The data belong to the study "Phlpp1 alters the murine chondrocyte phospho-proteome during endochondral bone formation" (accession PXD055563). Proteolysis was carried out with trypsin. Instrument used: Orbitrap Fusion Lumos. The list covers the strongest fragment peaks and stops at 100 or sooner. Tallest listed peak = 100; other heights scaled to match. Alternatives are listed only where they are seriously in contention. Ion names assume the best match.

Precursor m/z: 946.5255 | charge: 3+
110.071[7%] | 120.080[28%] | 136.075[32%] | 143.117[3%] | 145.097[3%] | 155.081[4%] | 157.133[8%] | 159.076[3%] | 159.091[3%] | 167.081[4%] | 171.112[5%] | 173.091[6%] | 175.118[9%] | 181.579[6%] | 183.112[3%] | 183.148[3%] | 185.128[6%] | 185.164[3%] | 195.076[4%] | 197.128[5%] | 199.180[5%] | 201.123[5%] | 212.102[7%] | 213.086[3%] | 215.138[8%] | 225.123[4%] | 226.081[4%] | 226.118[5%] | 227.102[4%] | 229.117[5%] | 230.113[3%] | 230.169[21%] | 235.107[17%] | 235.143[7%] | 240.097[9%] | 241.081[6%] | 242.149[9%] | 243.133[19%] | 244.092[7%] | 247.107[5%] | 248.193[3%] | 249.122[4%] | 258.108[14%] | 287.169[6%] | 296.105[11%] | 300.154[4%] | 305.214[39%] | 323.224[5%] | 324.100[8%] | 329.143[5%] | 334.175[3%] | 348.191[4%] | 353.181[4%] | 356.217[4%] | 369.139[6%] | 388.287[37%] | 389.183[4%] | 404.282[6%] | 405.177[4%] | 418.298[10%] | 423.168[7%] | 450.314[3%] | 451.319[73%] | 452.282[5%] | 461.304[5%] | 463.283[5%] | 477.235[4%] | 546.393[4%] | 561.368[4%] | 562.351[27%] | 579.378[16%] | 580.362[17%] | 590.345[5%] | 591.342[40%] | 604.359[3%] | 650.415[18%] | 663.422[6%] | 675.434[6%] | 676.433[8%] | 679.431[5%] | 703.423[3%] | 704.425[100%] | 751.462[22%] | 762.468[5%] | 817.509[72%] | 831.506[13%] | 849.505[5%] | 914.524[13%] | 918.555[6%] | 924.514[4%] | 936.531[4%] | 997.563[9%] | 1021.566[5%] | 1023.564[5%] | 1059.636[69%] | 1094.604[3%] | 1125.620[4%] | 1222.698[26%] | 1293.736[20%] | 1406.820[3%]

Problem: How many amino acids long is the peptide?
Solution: 19 amino acid residues.

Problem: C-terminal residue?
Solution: Lysine, K.

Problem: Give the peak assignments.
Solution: [(451.319, "y1"), (579.378, "y2"), (650.415, "y3"), (751.462, "y4"), (914.524, "y5"), (463.283, "b2"), (591.342, "b3"), (704.425, "b4"), (817.509, "b5"), (1059.636, "b7"), (1222.698, "b8"), (1293.736, "b9"), (1406.820, "b10"), (561.368, "y2-H2O"), (562.351, "y2-NH3"), (997.563, "y6-CH4SO"), (1125.620, "y7-CH4SO"), (676.433, "a4"), (145.097, "TA-CO internal"), (155.081, "TA-H2O internal"), (157.133, "AL-CO internal"), (173.091, "TA internal"), (185.128, "AL internal"), (212.102, "TQ-H2O internal"), (215.138, "LE-CO internal"), (225.123, "LE-H2O internal"), (230.113, "TQ internal"), (235.107, "YA internal"), (242.149, "QL internal"), (243.133, "LE internal"), (348.191, "IYA internal"), (356.217, "LLE internal"), (389.183, "IQM(ox) internal"), (477.235, "EIYA internal"), (136.075, "imm(Y)"), (305.214, "cleaved tag")]

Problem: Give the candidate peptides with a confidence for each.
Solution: (tmtpro)-GTQLLEIYALEIQM(ox)YTAQK(tmtpro)
Est. probability: 0.99